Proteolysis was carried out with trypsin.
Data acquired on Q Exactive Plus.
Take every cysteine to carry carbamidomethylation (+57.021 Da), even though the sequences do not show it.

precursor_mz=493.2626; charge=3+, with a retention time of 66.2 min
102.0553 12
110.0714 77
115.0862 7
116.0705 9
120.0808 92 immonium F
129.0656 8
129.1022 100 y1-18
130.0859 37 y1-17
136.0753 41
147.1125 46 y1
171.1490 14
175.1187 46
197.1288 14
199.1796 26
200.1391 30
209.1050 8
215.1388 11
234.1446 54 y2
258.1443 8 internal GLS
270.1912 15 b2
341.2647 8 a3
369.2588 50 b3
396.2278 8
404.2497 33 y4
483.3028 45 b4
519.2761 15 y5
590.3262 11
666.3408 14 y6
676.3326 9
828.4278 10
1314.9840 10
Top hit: RIVNTNNFDGLSK
ID confidence: 99%
Monoisotopic mass: 1476.7685 Da | Explained intensity: 59% | Bond coverage: 8 of 12 | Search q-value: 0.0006 | Protein: Merozoite surface protein 9, putative (PBANKA_1443300, A0A509B0Y3) | Measured neutral mass: 1476.766 Da | Order not fixed by the main ion series: R1-I2, T5-N7, G10-L11